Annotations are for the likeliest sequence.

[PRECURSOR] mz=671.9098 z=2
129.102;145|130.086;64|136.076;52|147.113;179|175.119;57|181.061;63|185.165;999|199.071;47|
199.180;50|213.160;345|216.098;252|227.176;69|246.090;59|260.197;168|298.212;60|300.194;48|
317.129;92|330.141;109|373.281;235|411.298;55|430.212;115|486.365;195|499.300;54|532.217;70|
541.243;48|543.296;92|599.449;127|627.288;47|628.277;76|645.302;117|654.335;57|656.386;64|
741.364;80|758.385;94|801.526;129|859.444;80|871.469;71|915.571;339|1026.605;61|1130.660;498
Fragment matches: 147.113 is y1 +K; 260.197 is y2 +L; 373.281 is y3 +L; 486.365 is y4 +I; 599.449 is y5 +L; 801.526 is y7 +MA; 915.571 is y8 +N; 1130.660 is y10 +SQ; 213.160 is b2 +LV; 300.194 is b3 +S; 129.102 is y1-H2O; 130.086 is y1-NH3; 1026.605 is y9-NH3; 185.165 is a2; 199.180 is LI-CO internal; 216.098 is SQ internal; 227.176 is LI internal; 246.090 is NM internal; 298.212 is ALI internal; 317.129 is NMA internal; 330.141 is SQN internal; 411.298 is ALIL internal; 430.212 is NMAL internal
Putative peptide: LVSQNMALILLK (99%)
Formula: C61H111N15O16S | Bond coverage: 9 of 11 | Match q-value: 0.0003 | Measured neutral mass: 1341.805 Da | Residues whose order the peaks leave open: L1-V2, M6-A7

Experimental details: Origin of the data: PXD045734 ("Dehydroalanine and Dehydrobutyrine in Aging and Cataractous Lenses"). The sample originates from Homo sapiens. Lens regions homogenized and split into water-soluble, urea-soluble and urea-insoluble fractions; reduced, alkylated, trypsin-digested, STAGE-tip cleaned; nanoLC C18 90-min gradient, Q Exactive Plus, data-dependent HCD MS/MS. Sample details: material: lens fiber cells; extract: urea-insoluble fraction. Protein digestion was performed with trypsin. Method used for fragmentation: HCD.